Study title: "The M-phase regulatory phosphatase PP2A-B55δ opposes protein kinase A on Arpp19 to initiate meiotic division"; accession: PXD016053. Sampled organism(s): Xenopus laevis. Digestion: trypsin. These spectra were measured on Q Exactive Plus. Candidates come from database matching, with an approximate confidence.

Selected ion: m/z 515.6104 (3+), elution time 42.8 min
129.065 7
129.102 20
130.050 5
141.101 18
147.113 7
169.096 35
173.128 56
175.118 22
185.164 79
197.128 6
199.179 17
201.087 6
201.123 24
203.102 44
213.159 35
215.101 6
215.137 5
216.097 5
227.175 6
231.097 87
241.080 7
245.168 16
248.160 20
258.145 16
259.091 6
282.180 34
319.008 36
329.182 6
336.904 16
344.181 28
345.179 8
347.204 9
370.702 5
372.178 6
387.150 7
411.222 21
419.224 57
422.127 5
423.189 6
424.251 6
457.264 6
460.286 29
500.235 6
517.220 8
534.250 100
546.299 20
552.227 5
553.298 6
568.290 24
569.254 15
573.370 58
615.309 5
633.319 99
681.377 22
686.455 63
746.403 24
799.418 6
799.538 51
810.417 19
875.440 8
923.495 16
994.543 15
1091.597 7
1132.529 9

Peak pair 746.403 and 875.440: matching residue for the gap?
The match is glutamate (E): gap 129.037, residue mass 129.043.

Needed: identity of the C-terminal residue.
That is lysine (K).

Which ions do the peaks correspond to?
y1 +K = 147.113 | y2 +T = 248.160 | y4 +GN = 419.224 | y5 +D = 534.250 | y6 +V = 633.319 | y7 +I = 746.403 | y8 +E = 875.440 | b2 +LV = 213.159 | b8 = 799.418 | y1-H2O = 129.102 | y3-NH3 = 345.179 | y5-NH3 = 517.220 | y6-H2O = 615.309 | b3-H2O = 282.180 | a2 = 185.164 | int. SIG = 258.145 | int. SIGA = 329.182 | int. EEI = 372.178 | int. GAEE = 387.150

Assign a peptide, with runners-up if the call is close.
- LVSIGAEEIVDGNTK, 0.99